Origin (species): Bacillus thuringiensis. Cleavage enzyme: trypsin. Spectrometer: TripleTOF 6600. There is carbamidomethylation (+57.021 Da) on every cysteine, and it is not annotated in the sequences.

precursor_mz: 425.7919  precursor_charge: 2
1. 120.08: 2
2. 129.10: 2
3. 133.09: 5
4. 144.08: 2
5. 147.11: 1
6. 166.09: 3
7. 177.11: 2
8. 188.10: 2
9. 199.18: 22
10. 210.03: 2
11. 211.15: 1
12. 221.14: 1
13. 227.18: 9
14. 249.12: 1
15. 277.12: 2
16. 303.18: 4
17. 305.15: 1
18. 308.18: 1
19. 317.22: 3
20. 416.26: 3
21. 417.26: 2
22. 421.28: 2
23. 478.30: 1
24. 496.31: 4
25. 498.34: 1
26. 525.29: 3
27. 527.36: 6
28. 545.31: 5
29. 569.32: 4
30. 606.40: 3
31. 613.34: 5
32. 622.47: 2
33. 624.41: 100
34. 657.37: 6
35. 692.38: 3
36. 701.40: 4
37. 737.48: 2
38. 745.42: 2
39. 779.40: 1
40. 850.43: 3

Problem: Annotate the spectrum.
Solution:
ion	m/z
y1-H2O	129.10
y1	147.11
a2	199.18
int. LP	211.15
b2	227.18
y3	317.22
b4	421.28
int. PPLLG	478.30
y5	527.36
y6	624.41
y7	737.48

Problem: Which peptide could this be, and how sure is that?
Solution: LLPPLLGK
Match probability: 99%

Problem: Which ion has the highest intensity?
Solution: m/z 624.41, ion y6, the last 6 residues (PPLLGK), charge 1+.

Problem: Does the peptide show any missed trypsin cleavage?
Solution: No missed sites.

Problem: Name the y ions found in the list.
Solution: y1, y3, y5, y6 and y7.